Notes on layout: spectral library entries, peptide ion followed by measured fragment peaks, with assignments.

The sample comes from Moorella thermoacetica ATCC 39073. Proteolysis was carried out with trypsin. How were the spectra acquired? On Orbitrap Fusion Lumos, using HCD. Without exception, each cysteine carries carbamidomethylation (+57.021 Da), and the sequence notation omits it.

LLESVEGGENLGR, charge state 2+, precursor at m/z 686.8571
BEGIN PEAKS
* m/z=110.071; RelativeIntensity=27
* m/z=120.081; RelativeIntensity=13
* m/z=129.103; RelativeIntensity=29
* m/z=130.086; RelativeIntensity=22
* m/z=136.075; RelativeIntensity=20
* m/z=143.118; RelativeIntensity=13
* m/z=147.113; RelativeIntensity=32
* m/z=175.119; RelativeIntensity=43; label=y1
* m/z=178.246; RelativeIntensity=63
* m/z=185.165; RelativeIntensity=18
* m/z=186.087; RelativeIntensity=21
* m/z=186.123; RelativeIntensity=17
* m/z=197.128; RelativeIntensity=15
* m/z=199.180; RelativeIntensity=68; label=a2
* m/z=213.160; RelativeIntensity=35
* m/z=214.118; RelativeIntensity=18
* m/z=227.175; RelativeIntensity=50; label=b2
* m/z=228.134; RelativeIntensity=17; label=internal NL
* m/z=232.140; RelativeIntensity=16; label=y2
* m/z=235.143; RelativeIntensity=25
* m/z=247.144; RelativeIntensity=21
* m/z=257.123; RelativeIntensity=13
* m/z=260.197; RelativeIntensity=69
* m/z=264.143; RelativeIntensity=19
* m/z=266.123; RelativeIntensity=13
* m/z=298.140; RelativeIntensity=16
* m/z=312.229; RelativeIntensity=20
* m/z=375.205; RelativeIntensity=27
* m/z=409.171; RelativeIntensity=15
* m/z=416.264; RelativeIntensity=21
* m/z=427.182; RelativeIntensity=48
* m/z=548.318; RelativeIntensity=15
* m/z=702.351; RelativeIntensity=82; label=y7
* m/z=831.398; RelativeIntensity=100; label=y8
* m/z=930.464; RelativeIntensity=29; label=y9
* m/z=995.497; RelativeIntensity=18
* m/z=1017.497; RelativeIntensity=71; label=y10
* m/z=1108.593; RelativeIntensity=32
* m/z=1128.532; RelativeIntensity=15; label=y11-18
* m/z=1146.542; RelativeIntensity=74; label=y11
END PEAKS
Confidence in the match: 99%

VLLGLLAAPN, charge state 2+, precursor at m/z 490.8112
BEGIN PEAKS
* m/z=110.072; RelativeIntensity=7
* m/z=120.081; RelativeIntensity=8
* m/z=133.061; RelativeIntensity=5; label=y1
* m/z=136.076; RelativeIntensity=6
* m/z=169.097; RelativeIntensity=3; label=internal AP
* m/z=175.119; RelativeIntensity=8
* m/z=178.246; RelativeIntensity=11
* m/z=185.165; RelativeIntensity=22; label=a2
* m/z=201.124; RelativeIntensity=3
* m/z=213.087; RelativeIntensity=14; label=y2-17
* m/z=213.160; RelativeIntensity=15; label=b2
* m/z=230.114; RelativeIntensity=100; label=y2
* m/z=235.108; RelativeIntensity=3
* m/z=270.181; RelativeIntensity=3
* m/z=284.197; RelativeIntensity=10; label=internal LLG
* m/z=301.151; RelativeIntensity=10; label=y3
* m/z=313.187; RelativeIntensity=4
* m/z=352.260; RelativeIntensity=3
* m/z=355.232; RelativeIntensity=9; label=internal GLLA
* m/z=359.241; RelativeIntensity=3
* m/z=369.291; RelativeIntensity=3
* m/z=383.265; RelativeIntensity=6; label=b4
* m/z=397.281; RelativeIntensity=7; label=internal LLGL
* m/z=398.278; RelativeIntensity=6
* m/z=423.297; RelativeIntensity=5
* m/z=426.270; RelativeIntensity=11
* m/z=451.329; RelativeIntensity=3
* m/z=454.306; RelativeIntensity=4
* m/z=468.309; RelativeIntensity=7
* m/z=474.267; RelativeIntensity=4
* m/z=494.334; RelativeIntensity=4
* m/z=496.350; RelativeIntensity=6; label=b5
* m/z=511.360; RelativeIntensity=3
* m/z=522.366; RelativeIntensity=3
* m/z=525.341; RelativeIntensity=7
* m/z=539.352; RelativeIntensity=9
* m/z=567.387; RelativeIntensity=7
* m/z=638.426; RelativeIntensity=4
* m/z=680.468; RelativeIntensity=3; label=b7
* m/z=876.463; RelativeIntensity=6
END PEAKS
Confidence in the match: 98%

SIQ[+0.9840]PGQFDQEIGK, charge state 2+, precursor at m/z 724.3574
BEGIN PEAKS
* m/z=129.102; RelativeIntensity=6; label=y1-18
* m/z=147.113; RelativeIntensity=6; label=y1
* m/z=173.129; RelativeIntensity=100; label=a2
* m/z=178.239; RelativeIntensity=5
* m/z=186.088; RelativeIntensity=5; label=internal GQ
* m/z=201.124; RelativeIntensity=38; label=b2
* m/z=204.134; RelativeIntensity=29; label=y2
* m/z=209.092; RelativeIntensity=6
* m/z=283.141; RelativeIntensity=17; label=internal PGQ
* m/z=301.188; RelativeIntensity=4
* m/z=317.218; RelativeIntensity=12; label=y3
* m/z=330.166; RelativeIntensity=5; label=b3
* m/z=394.172; RelativeIntensity=7
* m/z=446.262; RelativeIntensity=7; label=y4
* m/z=520.203; RelativeIntensity=5; label=internal FDQE
* m/z=541.240; RelativeIntensity=5
* m/z=545.235; RelativeIntensity=10; label=internal PGQFD
* m/z=551.266; RelativeIntensity=6; label=y10-17^2
* m/z=557.294; RelativeIntensity=7; label=y5-17
* m/z=559.778; RelativeIntensity=60; label=y10^2
* m/z=574.321; RelativeIntensity=15; label=y5
* m/z=615.294; RelativeIntensity=11; label=y11-18^2
* m/z=656.270; RelativeIntensity=4
* m/z=673.292; RelativeIntensity=4; label=internal PGQFDQ
* m/z=689.348; RelativeIntensity=19; label=y6
* m/z=710.440; RelativeIntensity=7
* m/z=802.336; RelativeIntensity=14
* m/z=803.322; RelativeIntensity=6
* m/z=836.416; RelativeIntensity=31; label=y7
* m/z=913.369; RelativeIntensity=6
* m/z=915.423; RelativeIntensity=12
* m/z=916.411; RelativeIntensity=4
* m/z=964.476; RelativeIntensity=7; label=y8
* m/z=1021.495; RelativeIntensity=26; label=y9
* m/z=1100.539; RelativeIntensity=5; label=y10-18
* m/z=1101.520; RelativeIntensity=5; label=y10-17
* m/z=1118.549; RelativeIntensity=80; label=y10
* m/z=1119.536; RelativeIntensity=42
* m/z=1229.583; RelativeIntensity=7; label=y11-18
* m/z=1247.594; RelativeIntensity=6; label=y11
END PEAKS
Confidence in the match: 99%